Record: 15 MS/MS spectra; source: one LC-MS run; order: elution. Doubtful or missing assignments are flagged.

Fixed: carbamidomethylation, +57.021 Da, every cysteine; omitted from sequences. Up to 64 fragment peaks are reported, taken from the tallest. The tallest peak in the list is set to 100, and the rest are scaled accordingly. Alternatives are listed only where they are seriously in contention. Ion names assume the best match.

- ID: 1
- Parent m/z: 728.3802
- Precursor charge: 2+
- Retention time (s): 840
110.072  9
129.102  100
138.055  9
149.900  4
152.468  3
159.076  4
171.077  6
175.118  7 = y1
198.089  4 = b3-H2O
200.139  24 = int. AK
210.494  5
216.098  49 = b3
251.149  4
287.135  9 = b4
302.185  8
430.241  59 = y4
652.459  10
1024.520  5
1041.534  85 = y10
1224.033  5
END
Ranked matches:
1) SGAAKPTNLADGPTR (fairly high)
Modifications: none | Molecular formula: C60H102N20O22 | Calculated mass: 1454.7478 Da | Mass error: -1.3 ppm | Source protein: Arf-GAP domain-containing protein (PHATRDRAFT_21791, B7G4D3) | Order not shown by the fragments: S1-A3, P6-D11, G12-T14

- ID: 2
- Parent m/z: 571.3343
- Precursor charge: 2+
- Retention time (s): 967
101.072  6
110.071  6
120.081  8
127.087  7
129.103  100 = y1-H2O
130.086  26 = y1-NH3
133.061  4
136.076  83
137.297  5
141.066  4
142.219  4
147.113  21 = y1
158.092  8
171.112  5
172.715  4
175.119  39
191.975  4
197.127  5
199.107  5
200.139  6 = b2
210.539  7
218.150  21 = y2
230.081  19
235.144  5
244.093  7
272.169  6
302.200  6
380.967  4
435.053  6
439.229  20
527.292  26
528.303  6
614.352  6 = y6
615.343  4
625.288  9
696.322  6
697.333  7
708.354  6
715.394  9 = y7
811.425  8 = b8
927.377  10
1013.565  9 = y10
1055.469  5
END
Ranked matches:
1) KANLTGPEIAK (high)
Modifications: none | Molecular formula: C50H88N14O16 | Calculated mass: 1140.6503 Da | Mass error: +3.3 ppm | Source protein: Uncharacterized protein (PTTT1_LOCUS17549, A0A8J9X3T6) | Order not shown by the fragments: N3-L4, G6-E8

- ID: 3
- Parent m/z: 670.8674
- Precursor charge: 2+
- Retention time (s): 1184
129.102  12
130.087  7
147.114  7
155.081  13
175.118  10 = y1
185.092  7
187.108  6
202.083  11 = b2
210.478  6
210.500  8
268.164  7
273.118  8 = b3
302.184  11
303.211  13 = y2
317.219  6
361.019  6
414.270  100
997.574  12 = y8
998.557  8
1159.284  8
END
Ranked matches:
1) NSAAPLQQIDKR (fairly high)
Modifications: none | Molecular formula: C56H97N19O19 | Calculated mass: 1339.7208 Da | Mass error: -0.4 ppm | Source protein: Uncharacterized protein (PTTT1_LOCUS9809, A0A8J9X449) | Order not shown by the fragments: N1-S2, P5-D10

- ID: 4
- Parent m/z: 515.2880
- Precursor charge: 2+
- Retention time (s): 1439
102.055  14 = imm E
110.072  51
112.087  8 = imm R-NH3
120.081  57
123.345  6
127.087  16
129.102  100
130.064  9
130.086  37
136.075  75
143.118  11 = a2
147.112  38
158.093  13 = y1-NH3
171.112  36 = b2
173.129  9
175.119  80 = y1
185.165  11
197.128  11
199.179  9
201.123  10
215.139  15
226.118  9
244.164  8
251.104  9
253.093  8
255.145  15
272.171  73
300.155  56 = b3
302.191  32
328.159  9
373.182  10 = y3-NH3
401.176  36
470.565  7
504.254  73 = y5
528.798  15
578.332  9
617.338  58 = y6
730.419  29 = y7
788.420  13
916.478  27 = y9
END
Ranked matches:
1) IGEIIGGSQR (high)
Modifications: none | Molecular formula: C43H76N14O15 | Calculated mass: 1028.5615 Da | Mass error: -0.0 ppm | Source protein: Aminoacyl-tRNA synthetase class II (D/K/N) domain-containing protein (PTTT1_LOCUS1635, A0A8J9SUG6) | Order not shown by the fragments: G6-Q9

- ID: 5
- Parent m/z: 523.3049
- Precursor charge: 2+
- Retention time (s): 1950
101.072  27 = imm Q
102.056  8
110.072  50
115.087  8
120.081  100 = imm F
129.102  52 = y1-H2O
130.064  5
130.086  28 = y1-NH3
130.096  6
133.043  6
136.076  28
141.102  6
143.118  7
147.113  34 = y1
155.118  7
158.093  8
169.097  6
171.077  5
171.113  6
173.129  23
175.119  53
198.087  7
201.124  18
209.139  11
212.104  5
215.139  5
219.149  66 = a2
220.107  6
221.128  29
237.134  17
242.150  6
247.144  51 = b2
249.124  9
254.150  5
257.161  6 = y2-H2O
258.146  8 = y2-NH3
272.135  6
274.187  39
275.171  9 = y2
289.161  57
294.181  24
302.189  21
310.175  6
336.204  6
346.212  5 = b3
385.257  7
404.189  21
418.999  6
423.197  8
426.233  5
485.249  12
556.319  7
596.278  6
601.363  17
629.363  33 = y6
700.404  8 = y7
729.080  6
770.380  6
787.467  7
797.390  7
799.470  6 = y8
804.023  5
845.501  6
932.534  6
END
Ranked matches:
1) VFVAPSGIQK (high)
Modifications: none | Molecular formula: C49H80N12O13 | Calculated mass: 1044.5968 Da | Mass error: -1.5 ppm | Source protein: Class II aldolase/adducin N-terminal domain-containing protein (PTTT1_LOCUS17284, A0A8J9S3D9) | Order not shown by the fragments: V1-F2, P5-I8

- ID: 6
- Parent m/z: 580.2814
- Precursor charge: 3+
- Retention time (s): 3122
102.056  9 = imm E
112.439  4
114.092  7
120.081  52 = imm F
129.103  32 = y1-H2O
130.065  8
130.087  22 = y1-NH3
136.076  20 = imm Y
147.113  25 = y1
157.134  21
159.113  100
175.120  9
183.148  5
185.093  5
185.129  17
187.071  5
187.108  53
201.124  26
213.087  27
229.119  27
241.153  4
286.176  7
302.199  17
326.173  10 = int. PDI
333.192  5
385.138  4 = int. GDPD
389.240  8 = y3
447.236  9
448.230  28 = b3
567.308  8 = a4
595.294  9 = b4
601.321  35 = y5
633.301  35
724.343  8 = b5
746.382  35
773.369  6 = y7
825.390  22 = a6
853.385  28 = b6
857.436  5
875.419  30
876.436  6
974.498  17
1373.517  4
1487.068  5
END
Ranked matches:
1) RYQFEELGDPDIEK (high)
Modifications: none | Molecular formula: C77H115N19O27 | Calculated mass: 1737.8210 Da | Mass error: +0.8 ppm | Source protein: Uncharacterized protein (PTTT1_LOCUS23748, A0A8J9S9J5) | Order not shown by the fragments: R1-Q3, G8-D9, P10-D11, I12-E13
Probably co-isolated: SVVELGENWK (2+, m/z 580.80): 187.108 b2 | 286.176 b3 | 333.192 y2 | 447.236 y3 | 633.301 y5 | 746.382 y6 | 974.498 y8

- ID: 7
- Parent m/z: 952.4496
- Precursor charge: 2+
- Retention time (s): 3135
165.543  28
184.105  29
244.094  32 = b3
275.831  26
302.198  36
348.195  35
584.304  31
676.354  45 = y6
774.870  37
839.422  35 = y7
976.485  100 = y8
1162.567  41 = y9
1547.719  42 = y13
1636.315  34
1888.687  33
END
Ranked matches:
1) GGEIGAEQWHYTIESAR (fairly high)
Modifications: none | Molecular formula: C83H122N24O28 | Calculated mass: 1902.8860 Da | Mass error: -0.7 ppm | Source protein: Uncharacterized protein (PHATRDRAFT_44393, B7FTY3) | Order not shown by the fragments: G1-E3, G5-Q8, T12-R17

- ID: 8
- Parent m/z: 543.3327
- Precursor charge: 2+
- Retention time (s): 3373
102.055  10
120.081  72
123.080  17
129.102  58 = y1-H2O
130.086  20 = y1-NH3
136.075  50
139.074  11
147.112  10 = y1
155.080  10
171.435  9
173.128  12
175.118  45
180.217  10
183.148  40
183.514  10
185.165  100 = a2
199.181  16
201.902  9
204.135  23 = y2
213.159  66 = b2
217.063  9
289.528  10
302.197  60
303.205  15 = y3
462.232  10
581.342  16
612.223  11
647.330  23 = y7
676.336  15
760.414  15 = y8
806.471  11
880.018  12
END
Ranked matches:
1) LVLLGDTAVGK (high)
Modifications: none | Molecular formula: C49H88N12O15 | Calculated mass: 1084.6492 Da | Mass error: +1.5 ppm | Source protein: Uncharacterized protein (PTTT1_LOCUS28209, A0A8J9X4H6) | Order not shown by the fragments: L1-V2, G5-A8

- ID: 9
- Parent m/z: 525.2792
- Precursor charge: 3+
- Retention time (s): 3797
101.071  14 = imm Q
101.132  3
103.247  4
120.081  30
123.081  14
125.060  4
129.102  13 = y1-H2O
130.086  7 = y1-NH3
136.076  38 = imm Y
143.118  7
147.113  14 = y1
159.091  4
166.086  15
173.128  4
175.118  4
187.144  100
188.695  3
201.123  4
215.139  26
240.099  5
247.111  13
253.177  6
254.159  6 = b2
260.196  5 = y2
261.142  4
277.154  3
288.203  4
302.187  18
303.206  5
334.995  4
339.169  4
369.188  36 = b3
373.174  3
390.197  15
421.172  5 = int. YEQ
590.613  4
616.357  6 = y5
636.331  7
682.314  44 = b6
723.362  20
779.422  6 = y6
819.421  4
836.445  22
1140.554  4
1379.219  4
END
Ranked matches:
1) RPDPTDLYEQVLK (high)
Modifications: none | Molecular formula: C70H112N18O23 | Calculated mass: 1572.8148 Da | Mass error: +0.6 ppm | Source protein: Uncharacterized protein (PTTT1_LOCUS38436, A0A8J9TBB1) | Order not shown by the fragments: R1-P2, P4-D6, E9-V11

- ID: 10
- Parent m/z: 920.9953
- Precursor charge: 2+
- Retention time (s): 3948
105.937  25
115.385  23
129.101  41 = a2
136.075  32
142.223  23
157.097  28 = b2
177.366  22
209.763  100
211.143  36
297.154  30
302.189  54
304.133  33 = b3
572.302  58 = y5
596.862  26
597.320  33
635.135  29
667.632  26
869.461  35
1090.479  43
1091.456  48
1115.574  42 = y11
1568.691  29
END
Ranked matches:
1) GVM(ox)PILVGTGTINPDNVK (low)

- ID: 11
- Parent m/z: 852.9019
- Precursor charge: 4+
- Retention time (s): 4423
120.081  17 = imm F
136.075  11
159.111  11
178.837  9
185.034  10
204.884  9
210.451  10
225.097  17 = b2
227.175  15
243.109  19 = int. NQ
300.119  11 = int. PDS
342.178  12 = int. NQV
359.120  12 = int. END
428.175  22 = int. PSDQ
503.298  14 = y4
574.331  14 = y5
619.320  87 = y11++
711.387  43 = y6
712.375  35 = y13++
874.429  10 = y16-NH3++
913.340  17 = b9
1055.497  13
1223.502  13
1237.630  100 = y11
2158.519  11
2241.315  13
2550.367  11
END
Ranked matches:
1) SHPDSNM(ox)GALENDFLNQVSVPSDQVHAINTR (low)

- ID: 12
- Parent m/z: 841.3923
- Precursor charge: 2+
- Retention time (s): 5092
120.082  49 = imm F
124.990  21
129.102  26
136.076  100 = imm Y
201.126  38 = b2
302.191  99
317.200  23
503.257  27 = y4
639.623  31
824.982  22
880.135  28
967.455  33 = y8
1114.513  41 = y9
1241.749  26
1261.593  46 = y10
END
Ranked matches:
1) VTGYFFTTFDEAQR (fairly high)
Modifications: none | Molecular formula: C78H108N18O24 | Calculated mass: 1680.7784 Da | Mass error: -5.0 ppm | Source protein: Uncharacterized protein (PHATRDRAFT_34168, B7FUX5) | Order not shown by the fragments: V1-T2, G3-Y4, T7-D10, E11-R14

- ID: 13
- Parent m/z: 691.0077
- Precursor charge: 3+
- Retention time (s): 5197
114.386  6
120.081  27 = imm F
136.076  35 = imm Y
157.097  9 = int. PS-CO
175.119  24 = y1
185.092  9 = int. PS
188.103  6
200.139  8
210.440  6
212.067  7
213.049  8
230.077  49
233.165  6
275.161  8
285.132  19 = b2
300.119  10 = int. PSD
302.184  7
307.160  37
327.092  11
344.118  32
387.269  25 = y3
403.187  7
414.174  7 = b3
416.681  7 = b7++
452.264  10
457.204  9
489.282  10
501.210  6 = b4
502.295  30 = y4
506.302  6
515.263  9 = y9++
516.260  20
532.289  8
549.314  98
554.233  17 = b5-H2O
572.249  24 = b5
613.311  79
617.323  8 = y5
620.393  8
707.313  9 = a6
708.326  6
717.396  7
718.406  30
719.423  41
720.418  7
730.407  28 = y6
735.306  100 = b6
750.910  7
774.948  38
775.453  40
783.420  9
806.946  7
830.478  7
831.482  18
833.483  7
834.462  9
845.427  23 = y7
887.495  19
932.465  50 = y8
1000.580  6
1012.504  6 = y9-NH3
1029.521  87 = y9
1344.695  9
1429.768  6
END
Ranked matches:
1) FHESAYPPIPSDLDDLVR (high)
Modifications: none | Molecular formula: C94H139N23O30 | Calculated mass: 2070.0058 Da | Mass error: -2.2 ppm | Source protein: glutamate synthase (ferredoxin) (GltX, B7GAZ5) | Order not shown by the fragments: F1-H2, P8-I9, L16-V17

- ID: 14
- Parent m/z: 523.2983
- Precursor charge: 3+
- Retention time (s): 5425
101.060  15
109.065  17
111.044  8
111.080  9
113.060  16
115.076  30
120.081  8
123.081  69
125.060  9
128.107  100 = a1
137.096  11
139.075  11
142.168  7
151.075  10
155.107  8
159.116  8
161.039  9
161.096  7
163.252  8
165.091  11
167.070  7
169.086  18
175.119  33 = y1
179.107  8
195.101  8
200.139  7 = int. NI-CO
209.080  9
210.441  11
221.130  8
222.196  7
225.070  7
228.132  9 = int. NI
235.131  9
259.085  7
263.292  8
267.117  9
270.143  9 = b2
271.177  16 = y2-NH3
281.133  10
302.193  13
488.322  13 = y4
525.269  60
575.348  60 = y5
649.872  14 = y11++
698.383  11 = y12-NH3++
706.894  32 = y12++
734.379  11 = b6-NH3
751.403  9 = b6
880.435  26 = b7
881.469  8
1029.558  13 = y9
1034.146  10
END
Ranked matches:
1) (ac)-INIRPDEISSIIR (high)
Modifications: acetylation on the N-terminus | Molecular formula: C68H118N20O22 | Calculated mass: 1566.8730 Da | Mass error: +0.1 ppm | Source protein: ATP synthase subunit alpha, chloroplastic (atpA, A0T0F1) | Order not shown by the fragments: I3-R4, P5-D6, S10-I12

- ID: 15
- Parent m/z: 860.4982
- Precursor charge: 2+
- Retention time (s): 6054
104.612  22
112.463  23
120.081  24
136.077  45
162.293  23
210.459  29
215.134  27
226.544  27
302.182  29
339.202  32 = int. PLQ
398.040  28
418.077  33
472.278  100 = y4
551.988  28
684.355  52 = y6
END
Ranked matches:
1) IVSPLQALTIPDPEVK (low)

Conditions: Source organism: Phaeodactylum tricornutum. Recorded for this sample: strain: Pt1 CCMP2561; material: cells; time: 7 days. The protein sample was treated with trypsin for digestion. Mass spectrometer: Q Exactive HF. Fragmentation method: HCD.